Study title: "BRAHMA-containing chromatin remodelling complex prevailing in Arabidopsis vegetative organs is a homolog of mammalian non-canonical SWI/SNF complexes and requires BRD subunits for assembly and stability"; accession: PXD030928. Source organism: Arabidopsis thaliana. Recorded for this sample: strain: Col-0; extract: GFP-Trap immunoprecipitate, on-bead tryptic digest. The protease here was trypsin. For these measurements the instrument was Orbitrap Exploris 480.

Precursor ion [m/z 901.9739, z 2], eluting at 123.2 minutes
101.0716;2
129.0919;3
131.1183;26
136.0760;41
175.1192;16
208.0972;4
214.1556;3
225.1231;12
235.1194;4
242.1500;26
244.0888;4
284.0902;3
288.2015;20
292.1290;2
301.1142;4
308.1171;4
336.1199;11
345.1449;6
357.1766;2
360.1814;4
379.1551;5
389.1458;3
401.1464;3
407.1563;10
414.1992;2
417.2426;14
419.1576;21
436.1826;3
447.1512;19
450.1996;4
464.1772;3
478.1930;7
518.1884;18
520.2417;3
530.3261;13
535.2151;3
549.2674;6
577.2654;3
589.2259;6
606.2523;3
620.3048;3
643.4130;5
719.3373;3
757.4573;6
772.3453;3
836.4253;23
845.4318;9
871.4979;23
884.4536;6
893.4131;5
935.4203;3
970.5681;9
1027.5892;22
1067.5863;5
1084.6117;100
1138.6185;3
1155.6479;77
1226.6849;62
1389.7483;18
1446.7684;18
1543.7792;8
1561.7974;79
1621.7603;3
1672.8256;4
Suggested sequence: IQN[+0.9840]GYAAGGVNNLLELR
Reliability: very strong
PTMs: deamidation on N3; Elemental formula: C78H127N23O26; Calculated monoisotopic mass: 1801.9323 Da; Precursor mass error: +0.5 ppm; Share of listed intensity explained: 79%; Order not shown by the fragments: none
Interpreted peaks:
imm(Q)	101.0716
imm(Y)	136.0760
y1	175.1192
a2	214.1556
b2-NH3	225.1231
b2	242.1500
y2	288.2015
int. GYA	292.1290
int. QN[+0.9840]G	301.1142
int. N[+0.9840]GY	336.1199
b3	357.1766
int. N[+0.9840]GYA	407.1563
b4	414.1992
y3	417.2426
int. QN[+0.9840]GY	464.1772
y4	530.3261
a5	549.2674
b5	577.2654
y5	643.4130
b7	719.3373
y6	757.4573
y16-H2O 2+	836.4253
y16 2+	845.4318
y7	871.4979
y8	970.5681
y9	1027.5892
y10-NH3	1067.5863
y10	1084.6117
y11-NH3	1138.6185
y11	1155.6479
y12	1226.6849
y13	1389.7483
y14	1446.7684
y15-H2O	1543.7792
y15	1561.7974
y16-NH3	1672.8256